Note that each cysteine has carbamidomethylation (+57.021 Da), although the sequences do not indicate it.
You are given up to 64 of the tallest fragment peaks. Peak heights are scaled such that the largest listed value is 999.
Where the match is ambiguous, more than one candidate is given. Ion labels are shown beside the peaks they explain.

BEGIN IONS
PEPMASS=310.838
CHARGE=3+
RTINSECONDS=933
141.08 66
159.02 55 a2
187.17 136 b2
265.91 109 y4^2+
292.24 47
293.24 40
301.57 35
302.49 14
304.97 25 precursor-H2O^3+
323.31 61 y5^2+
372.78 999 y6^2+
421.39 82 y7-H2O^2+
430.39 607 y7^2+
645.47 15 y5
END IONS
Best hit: ADVDLNKR
Conf.: high, 99%
Mods: none
Chemical formula: C38H67N13O14
Calculated monoisotopic mass: 929.4930 Da
Matched intensity: 91%
Bond coverage: 4 of 7
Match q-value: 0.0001

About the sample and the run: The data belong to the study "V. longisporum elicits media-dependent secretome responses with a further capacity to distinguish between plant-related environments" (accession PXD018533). This sample is of Verticillium longisporum origin. Recorded for this sample: strain: Vl43; material: culture supernatant (exoproteome); medium: simulated xylem medium; time: 4 days in test medium after 4 days pre-culture. The peptides come from proteins digested with trypsin. Instrument: LTQ Orbitrap Velos, CID. MS2 resolution: low (0.5 m/z tolerance).